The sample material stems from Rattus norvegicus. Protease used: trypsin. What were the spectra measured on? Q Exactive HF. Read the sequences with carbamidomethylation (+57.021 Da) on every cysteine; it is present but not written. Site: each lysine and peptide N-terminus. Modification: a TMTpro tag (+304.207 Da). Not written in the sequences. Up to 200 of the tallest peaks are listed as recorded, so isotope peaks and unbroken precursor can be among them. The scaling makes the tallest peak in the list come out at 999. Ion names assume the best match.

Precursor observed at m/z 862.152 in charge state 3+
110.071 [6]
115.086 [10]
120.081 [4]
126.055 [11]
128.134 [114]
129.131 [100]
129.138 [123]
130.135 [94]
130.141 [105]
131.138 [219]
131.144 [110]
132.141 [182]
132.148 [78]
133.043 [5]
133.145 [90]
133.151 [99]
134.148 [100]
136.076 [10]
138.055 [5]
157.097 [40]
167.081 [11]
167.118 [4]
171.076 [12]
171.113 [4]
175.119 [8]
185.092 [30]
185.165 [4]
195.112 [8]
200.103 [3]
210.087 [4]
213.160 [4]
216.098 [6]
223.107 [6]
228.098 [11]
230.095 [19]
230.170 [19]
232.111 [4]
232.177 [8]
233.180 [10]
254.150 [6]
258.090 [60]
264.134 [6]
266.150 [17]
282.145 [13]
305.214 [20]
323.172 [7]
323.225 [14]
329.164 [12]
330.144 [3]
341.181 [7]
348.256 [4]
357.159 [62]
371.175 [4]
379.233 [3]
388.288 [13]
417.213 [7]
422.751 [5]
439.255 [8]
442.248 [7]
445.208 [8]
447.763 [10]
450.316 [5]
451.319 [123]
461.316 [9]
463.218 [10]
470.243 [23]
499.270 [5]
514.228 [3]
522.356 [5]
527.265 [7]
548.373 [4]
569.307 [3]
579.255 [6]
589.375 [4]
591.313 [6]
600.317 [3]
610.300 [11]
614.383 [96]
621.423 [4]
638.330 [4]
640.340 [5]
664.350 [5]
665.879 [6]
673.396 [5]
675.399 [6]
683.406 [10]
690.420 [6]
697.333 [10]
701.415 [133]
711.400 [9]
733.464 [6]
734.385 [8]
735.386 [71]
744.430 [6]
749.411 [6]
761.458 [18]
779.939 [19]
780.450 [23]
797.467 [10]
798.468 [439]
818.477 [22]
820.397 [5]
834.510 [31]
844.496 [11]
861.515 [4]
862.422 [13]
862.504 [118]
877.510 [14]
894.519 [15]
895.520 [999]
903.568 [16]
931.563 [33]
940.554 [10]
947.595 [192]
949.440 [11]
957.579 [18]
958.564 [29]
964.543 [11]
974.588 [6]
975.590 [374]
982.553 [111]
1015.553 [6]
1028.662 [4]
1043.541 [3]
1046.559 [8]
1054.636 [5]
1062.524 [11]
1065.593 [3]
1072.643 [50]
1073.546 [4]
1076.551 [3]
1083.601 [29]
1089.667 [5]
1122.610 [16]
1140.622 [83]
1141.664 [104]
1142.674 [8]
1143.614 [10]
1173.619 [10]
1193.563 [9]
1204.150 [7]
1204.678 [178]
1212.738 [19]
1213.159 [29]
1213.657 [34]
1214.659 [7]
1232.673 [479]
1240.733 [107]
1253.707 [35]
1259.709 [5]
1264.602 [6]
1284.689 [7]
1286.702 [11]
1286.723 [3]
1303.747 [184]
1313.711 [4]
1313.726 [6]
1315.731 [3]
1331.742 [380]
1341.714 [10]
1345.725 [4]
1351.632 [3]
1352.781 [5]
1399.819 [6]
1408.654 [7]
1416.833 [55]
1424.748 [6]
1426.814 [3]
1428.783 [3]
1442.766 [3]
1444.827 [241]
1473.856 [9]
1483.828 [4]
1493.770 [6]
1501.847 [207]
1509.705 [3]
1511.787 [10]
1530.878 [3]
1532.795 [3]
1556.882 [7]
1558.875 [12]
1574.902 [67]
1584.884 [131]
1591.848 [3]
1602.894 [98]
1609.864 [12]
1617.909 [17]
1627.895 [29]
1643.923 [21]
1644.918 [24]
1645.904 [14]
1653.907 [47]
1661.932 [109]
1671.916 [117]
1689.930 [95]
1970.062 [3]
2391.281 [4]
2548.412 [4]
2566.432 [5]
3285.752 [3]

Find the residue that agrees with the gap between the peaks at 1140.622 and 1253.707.
A gap of 113.085 fits leucine or isoleucine (L/I), residue mass 113.084.

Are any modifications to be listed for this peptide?
None.

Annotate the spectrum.
y1 = 451.319; y2 = 614.383; y3 = 701.415; y4 = 798.468; y5 = 895.520; y6 = 982.553; y7 = 1083.601; y8 = 1140.622; y9 = 1253.707; y10 = 1352.781; y12 = 1609.864; b1 = 461.316; b3 = 589.375; b4 = 690.420; b5 = 761.458; b7 = 975.590; b8 = 1072.643; b9 = 1232.673; b10 = 1331.742; b11 = 1444.827; b12 = 1501.847; b13 = 1602.894; b14 = 1689.930; y3-H2O = 683.406; y4-H2O = 780.450; y5-H2O = 877.510; y5-H2O++ = 439.255; y6-H2O = 964.543; y7-H2O = 1065.593; y8-H2O = 1122.610; y12-H2O = 1591.848; b4-NH3 = 673.396; b5-NH3 = 744.430; b6-H2O = 844.496; b6-H2O++ = 422.751; b7-H2O = 957.579; b7-NH3 = 958.564; b8-H2O = 1054.636; b10-H2O = 1313.726; b11-H2O = 1426.814; b12-H2O = 1483.828; b13-H2O = 1584.884; b14-H2O = 1671.916; a5 = 733.464; a7 = 947.595; a9 = 1204.678; a10 = 1303.747; a11 = 1416.833; a12 = 1473.856; a13 = 1574.902; a14 = 1661.932; int(SP-CO) = 157.097; int(SP-H2O) = 167.081; int(PP-CO) = 167.118; int(LG) = 171.113; int(SP) = 185.092; int(VL-CO) = 185.165; int(PP) = 195.112; int(VL) = 213.160; int(PC-CO) = 230.095; int(PC) = 258.090; int(SPP-H2O) = 264.134; int(SPP) = 282.145; int(PCV) = 357.159; int(LPC) = 371.175; int(PPSY) = 445.208; int(LPCV) = 470.243; int(PCVLG) = 527.265; imm C(cam) = 133.043; imm Y = 136.076; cleaved tag = 305.214; reporter ion = 128.134; reporter ion = 129.131; reporter ion = 129.138; reporter ion = 130.135; reporter ion = 130.141; reporter ion = 131.138; reporter ion = 131.144; reporter ion = 132.141; reporter ion = 132.148; reporter ion = 133.145; reporter ion = 133.151; reporter ion = 134.148

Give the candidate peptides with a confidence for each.
RGATATLPCVLGTSPPSYK
Match probability: 99%

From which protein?
Hyaluronan and proteoglycan link protein 2 (Hapln2, Q9ESM2), residues 50 to 68.